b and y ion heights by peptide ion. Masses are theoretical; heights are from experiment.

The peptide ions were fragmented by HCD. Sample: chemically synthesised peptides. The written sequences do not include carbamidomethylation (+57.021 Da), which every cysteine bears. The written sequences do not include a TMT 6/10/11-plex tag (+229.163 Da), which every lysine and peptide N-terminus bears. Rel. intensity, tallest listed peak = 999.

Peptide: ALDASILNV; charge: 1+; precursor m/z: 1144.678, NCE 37
(232.129, 10) (y2+)
(301.207, 380) (b1+)
(414.291, 190) (b2+)
(529.318, 999) (b3+)
(600.355, 430) (b4+)
(687.387, 819) (b5+)
(800.472, 180) (b6+)
(913.556, 80) (b7+)
(1027.599, 30) (b8+)

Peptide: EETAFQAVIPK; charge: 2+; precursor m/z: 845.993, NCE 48
(359.213, 589) (b1+)
(376.276, 370) (y1+)
(473.328, 999) (y2+)
(488.255, 659) (b2+)
(586.413, 60) (y3+)
(589.303, 589) (b3+)
(660.340, 959) (b4+)
(807.409, 490) (b5+)
(935.467, 440) (b6+)
(1006.504, 250) (b7+)
(1105.573, 40) (b8+)

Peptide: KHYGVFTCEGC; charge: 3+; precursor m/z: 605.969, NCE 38
(179.048, 999) (y1+)
(236.070, 480) (y2+)
(294.218, 30) (b1++)
(362.747, 190) (b2++)
(365.113, 10) (y3+)
(444.279, 220) (b3++)
(472.790, 619) (b4++)
(522.324, 819) (b5++)
(525.143, 10) (y4+)
(587.428, 90) (b1+)
(595.858, 509) (b6++)
(646.382, 180) (b7++)
(724.487, 40) (b2+)
(726.397, 60) (b8++)
(790.918, 40) (b9++)
(819.429, 30) (b10++)
(887.550, 30) (b3+)
(944.572, 30) (b4+)
(1043.640, 20) (b5+)

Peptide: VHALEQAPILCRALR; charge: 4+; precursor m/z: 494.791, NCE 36
(175.119, 250) (y1+)
(233.652, 999) (b2++)
(269.171, 589) (b3++)
(288.203, 20) (y2+)
(325.713, 170) (b4++)
(329.239, 400) (b1+)
(333.536, 70) (y8+++)
(338.190, 20) (y5++)
(359.240, 50) (y3+)
(390.234, 250) (b5++)
(394.732, 100) (y6++)
(451.274, 90) (y7++)
(454.264, 190) (b6++)
(466.298, 969) (b2+)
(489.782, 70) (b7++)
(499.800, 939) (y8++)
(515.341, 20) (y4+)
(535.319, 509) (y9++)
(537.335, 739) (b3+)
(599.348, 629) (y10++)
(650.419, 130) (b4+)
(663.869, 769) (y11++)
(675.372, 20) (y5+)
(720.411, 300) (y12++)
(755.930, 100) (y13++)
(779.461, 150) (b5+)
(788.456, 30) (y6+)
(978.557, 20) (b7+)
(998.593, 40) (y8+)
(1069.630, 10) (y9+)

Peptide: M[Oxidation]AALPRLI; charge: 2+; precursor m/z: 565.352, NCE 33
(132.102, 70) (y1+)
(245.186, 210) (y2+)
(377.206, 270) (b1+)
(443.263, 999) (b6++)
(448.243, 90) (b2+)
(498.340, 340) (y4+)
(499.805, 280) (b7++)
(519.280, 160) (b3+)
(611.424, 90) (y5+)
(632.364, 579) (b4+)
(682.461, 190) (y6+)
(753.498, 380) (y7+)

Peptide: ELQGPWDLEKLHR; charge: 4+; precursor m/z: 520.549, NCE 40
(175.119, 659) (y1+)
(312.178, 100) (y2+)
(359.213, 979) (b1+)
(391.764, 240) (y4++)
(425.262, 80) (y3+)
(456.285, 240) (y5++)
(472.297, 969) (b2+)
(474.940, 50) (y9+++)
(512.827, 829) (y6++)
(570.340, 969) (y7++)
(600.355, 579) (b3+)
(657.377, 999) (b4+)
(663.380, 879) (y8++)
(711.906, 230) (y9++)
(740.417, 210) (y10++)
(754.430, 20) (b5+)
(782.520, 30) (y4+)
(804.446, 10) (y11++)
(884.506, 30) (b11++)
(911.562, 40) (y5+)
(1024.646, 30) (y6+)
(1055.536, 40) (b7+)
(1139.673, 50) (y7+)
(1168.620, 90) (b8+)
(1325.753, 50) (y8+)

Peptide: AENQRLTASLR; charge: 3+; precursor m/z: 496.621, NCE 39
(175.119, 960) (y1+)
(274.164, 19) (y5++)
(288.203, 58) (y2+)
(301.207, 288) (b1+)
(375.235, 192) (y3+)
(408.756, 58) (y7++)
(414.730, 365) (b5++)
(430.250, 442) (b2+)
(446.272, 346) (y4+)
(471.272, 58) (b6++)
(472.785, 58) (y8++)
(521.796, 173) (b7++)
(529.807, 327) (y9++)
(544.293, 346) (b3+)
(547.320, 672) (y5+)
(557.314, 307) (b8++)
(594.328, 115) (y10++)
(600.830, 999) (b9++)
(657.372, 365) (b10++)
(660.404, 596) (y6+)
(672.351, 154) (b4+)
(1200.653, 19) (b9+)